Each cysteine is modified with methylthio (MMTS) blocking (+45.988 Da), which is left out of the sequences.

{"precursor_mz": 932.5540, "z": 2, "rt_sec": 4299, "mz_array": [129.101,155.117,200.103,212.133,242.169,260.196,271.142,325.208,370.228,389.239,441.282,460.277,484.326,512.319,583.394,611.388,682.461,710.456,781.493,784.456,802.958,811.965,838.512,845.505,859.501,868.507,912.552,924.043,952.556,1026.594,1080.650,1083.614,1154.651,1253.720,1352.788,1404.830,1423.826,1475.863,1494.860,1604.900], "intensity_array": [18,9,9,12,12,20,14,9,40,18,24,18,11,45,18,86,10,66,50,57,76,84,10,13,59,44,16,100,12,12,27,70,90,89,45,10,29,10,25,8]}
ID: KIQAAVVAGNKPNLAELK (99%)
Chemical formula: C83H146N24O24 | Theoretical neutral mass: 1863.0942 Da | Protein's organism: Heligmosomoides polygyrus | Order not fixed by the main ion series: P12-L14
Peak annotations:
y(2): 260.196
y(3): 389.239
y(4): 460.277
y(7): 784.456
y(8): 912.552
y(9): 1026.594
y(10): 1083.614
y(11): 1154.651
y(12): 1253.720
y(13): 1352.788
y(14): 1423.826
y(15): 1494.860
y(16)^2+: 811.965
y(17)^2+: 868.507
b(4): 441.282
b(5): 512.319
b(6): 611.388
b(7): 710.456
b(8): 781.493
b(9): 838.512
b(10): 952.556
b(11): 1080.650
b(14): 1404.830
b(15): 1475.863
b(16): 1604.900
b(16)^2+: 802.958
b(17)^2+: 859.501
y(1)-H2O: 129.101
a(5): 484.326
a(6): 583.394
a(7): 682.461
precursor-NH3^2+: 924.043
internal-QA: 200.103
internal-QAA: 271.142

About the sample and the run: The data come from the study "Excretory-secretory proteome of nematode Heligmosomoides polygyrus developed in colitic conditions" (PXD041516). The sample material stems from Heligmosomoides polygyrus bakeri. Sample details: material: excretory-secretory products; time: L4 stage (6 days post infection). Digested with trypsin. The measurements were made on LTQ Orbitrap Elite.